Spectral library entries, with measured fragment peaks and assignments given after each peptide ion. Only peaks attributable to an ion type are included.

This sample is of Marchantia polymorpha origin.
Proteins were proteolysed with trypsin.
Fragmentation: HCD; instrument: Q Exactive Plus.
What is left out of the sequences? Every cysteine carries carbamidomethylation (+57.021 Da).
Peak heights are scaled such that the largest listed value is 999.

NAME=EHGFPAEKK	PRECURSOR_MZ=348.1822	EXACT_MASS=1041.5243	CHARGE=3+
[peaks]
129.102 999 "y1-18"
453.187 446 "b4-18"
306.119 389 "b3-18"
475.287 366 "y4"
471.198 358 "b4"
147.113 330 "y1"
120.081 328 "imm. F"
249.098 317 "b2-18"
240.134 315 "int(EK-18)"
275.207 313 "y2"
286.673 296 "y5^2"
324.129 289 "b3"
386.239 273 "y3-18"
130.086 240 "y1-17"
267.109 239 "b2"
572.341 195 "y5"
443.203 168 "a4"
110.072 164 "imm. H"
102.055 158 "a1"
404.251 136 "y3"
342.178 127 "parent-18^3"
277.668 94 "y5-18^2"
298.138 92 "int(PAE)"
169.097 73 "int(PA)"
257.197 70 "y2-18"
193.623 56 "y3-18^2"
258.143 52 "int(EK)"
129.594 51 "y2-17^2"
//
Est. probability: 99%

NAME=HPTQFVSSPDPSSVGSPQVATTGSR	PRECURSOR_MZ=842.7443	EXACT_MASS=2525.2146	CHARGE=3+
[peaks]
1060.539 999 "y11"
916.482 720 "y9"
1096.503 477 "b10"
458.747 406 "y9^2"
592.305 293 "y6"
235.118 266 "b2"
715.863 247 "y15^2"
884.424 236 "b8"
1003.503 213 "y10"
213.087 194 "int(PD)"
1078.487 193 "b10-18"
866.408 184 "b8-18"
691.369 158 "y7"
710.356 152 "b6"
226.118 144 "int(PQ)"
185.092 132 "int(SP)"
1349.591 130 "b13-18"
1042.515 124 "y11-18"
1159.595 117 "y12"
597.277 115 "b11^2"
1246.615 114 "y13"
819.442 107 "y8"
706.862 106 "y15-18^2"
675.306 95 "b13-18^2"
521.264 91 "y5"
420.219 89 "y4"
797.384 85 "b7"
325.186 80 "int(PQV)"
474.230 79 "int(PTQF)"
175.118 74 "y1"
//
Est. probability: 99%

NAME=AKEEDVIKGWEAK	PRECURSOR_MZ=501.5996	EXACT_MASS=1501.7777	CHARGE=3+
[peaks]
129.102 999 "y1-18"
590.291 237 "y5"
218.149 222 "y2"
652.327 206 "y11^2"
718.387 192 "y6"
200.139 117 "b2"
147.112 112 "y1"
643.323 102 "b11^2"
130.086 81 "y1-17"
672.317 68 "b6"
831.473 67 "y7"
573.249 65 "b5"
244.108 50 "int(GW)"
356.108 49 "int(EED-18)"
374.118 48 "int(EED)"
477.920 45 "y12^3"
587.808 43 "y10^2"
465.774 43 "y8^2"
329.181 42 "b3"
102.055 41 "imm. E"
523.287 41 "y9^2"
572.280 38 "y5-18"
359.695 38 "y6^2"
1045.565 38 "y9"
473.187 35 "int(EEDV)"
716.374 32 "y12^2"
785.410 32 "b7"
373.153 31 "int(GWE)"
183.113 30 "b2-17"
159.091 27 "imm. W"
351.184 27 "y6-17^2"
//
Est. probability: 99%

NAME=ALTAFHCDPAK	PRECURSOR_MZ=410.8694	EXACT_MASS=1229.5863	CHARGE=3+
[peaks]
157.133 999 "a2"
315.202 735 "y3"
147.113 335 "y1"
120.081 261 "imm. F"
129.102 229 "y1-18"
523.739 216 "y9^2"
413.123 201 "int(HCD)"
130.086 198 "y1-17"
727.316 197 "y6"
110.072 191 "imm. H"
590.260 191 "y5"
185.128 189 "b2"
145.097 185 "int(TA-28)"
364.163 180 "y6^2"
560.192 154 "int(FHCD)"
437.697 146 "y7^2"
173.092 138 "int(TA)"
874.388 118 "y7"
473.215 117 "y8^2"
218.149 109 "y2"
285.135 102 "int(FH)"
169.097 70 "int(PA)"
457.217 66 "int(TAFH)"
//
Est. probability: 99%

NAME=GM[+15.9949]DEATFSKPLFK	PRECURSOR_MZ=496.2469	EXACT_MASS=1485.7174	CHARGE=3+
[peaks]
129.102 999 "y1-18"
120.081 925 "imm. F"
147.113 841 "y1"
130.086 566 "y1-17"
504.318 486 "y4"
141.066 249 "b2-64"
719.440 226 "y6"
641.832 212 "y11^2"
866.513 206 "y7"
294.181 200 "y2"
205.063 196 "b2"
484.283 178 "y8^2"
102.055 174 "imm. E"
475.248 172 "parent-64^3 M+1"
474.912 164 "parent-64^3"
//
Est. probability: 99%